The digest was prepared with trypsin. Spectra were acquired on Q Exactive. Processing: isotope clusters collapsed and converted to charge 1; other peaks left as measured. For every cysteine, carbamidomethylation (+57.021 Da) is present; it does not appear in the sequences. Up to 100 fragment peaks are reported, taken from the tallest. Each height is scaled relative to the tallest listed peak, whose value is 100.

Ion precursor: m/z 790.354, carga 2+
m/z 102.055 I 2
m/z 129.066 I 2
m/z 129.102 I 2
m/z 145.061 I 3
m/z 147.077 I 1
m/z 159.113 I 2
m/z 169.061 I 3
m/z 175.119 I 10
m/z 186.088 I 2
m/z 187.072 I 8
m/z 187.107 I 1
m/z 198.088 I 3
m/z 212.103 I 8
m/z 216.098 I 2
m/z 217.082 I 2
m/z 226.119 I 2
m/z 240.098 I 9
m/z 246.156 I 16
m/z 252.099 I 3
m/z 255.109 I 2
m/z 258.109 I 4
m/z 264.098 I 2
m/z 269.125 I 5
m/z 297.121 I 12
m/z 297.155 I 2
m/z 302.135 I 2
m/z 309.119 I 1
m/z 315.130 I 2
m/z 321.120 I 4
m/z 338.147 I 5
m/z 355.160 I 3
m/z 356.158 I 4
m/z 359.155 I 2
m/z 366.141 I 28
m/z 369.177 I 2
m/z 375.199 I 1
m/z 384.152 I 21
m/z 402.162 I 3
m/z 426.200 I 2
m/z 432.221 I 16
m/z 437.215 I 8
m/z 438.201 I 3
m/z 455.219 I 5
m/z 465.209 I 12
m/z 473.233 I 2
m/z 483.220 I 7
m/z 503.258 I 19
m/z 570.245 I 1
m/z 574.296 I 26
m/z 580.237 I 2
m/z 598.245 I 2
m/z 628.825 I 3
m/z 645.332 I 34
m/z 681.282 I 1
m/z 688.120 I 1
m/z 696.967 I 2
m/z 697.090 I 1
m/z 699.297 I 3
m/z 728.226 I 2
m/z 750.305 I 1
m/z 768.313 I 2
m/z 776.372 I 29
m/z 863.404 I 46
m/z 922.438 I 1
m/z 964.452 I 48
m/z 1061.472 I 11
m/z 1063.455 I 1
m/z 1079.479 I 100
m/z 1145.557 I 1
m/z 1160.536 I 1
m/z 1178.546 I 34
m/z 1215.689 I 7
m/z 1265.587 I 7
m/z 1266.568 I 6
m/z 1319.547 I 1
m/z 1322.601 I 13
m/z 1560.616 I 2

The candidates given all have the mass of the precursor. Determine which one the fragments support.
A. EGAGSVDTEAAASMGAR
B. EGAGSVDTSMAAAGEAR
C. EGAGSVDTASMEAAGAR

The peptide is EGAGSVDTSMAAAGEAR (B).

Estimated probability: 0.99
Fragment ions: a1 (102.055), internal-GA (129.066), internal-GS (145.061), internal-SV-CO (159.113), b2-H2O (169.061), y1 (175.119), internal-GAG (186.088), b2 (187.072), internal-SV (187.107), internal-AGS-H2O (198.088), internal-AGS (216.098), internal-DT (217.082), b3-H2O (240.098), y2 (246.156), b3 (258.109), b4-H2O (297.121), internal-SVD (302.135), b4 (315.130), internal-GSVD (359.155), y3 (375.199), b5-H2O (384.152), b5 (402.162), y4 (432.221), b6-H2O (483.220), y5 (503.258), y6 (574.296), b7-H2O (598.245), y7 (645.332), b8-H2O (699.297), y8 (776.372), y9 (863.404), y10 (964.452), y11-H2O (1061.472), y11 (1079.479), y12-H2O (1160.536), y12 (1178.546), y13 (1265.587), y14 (1322.601)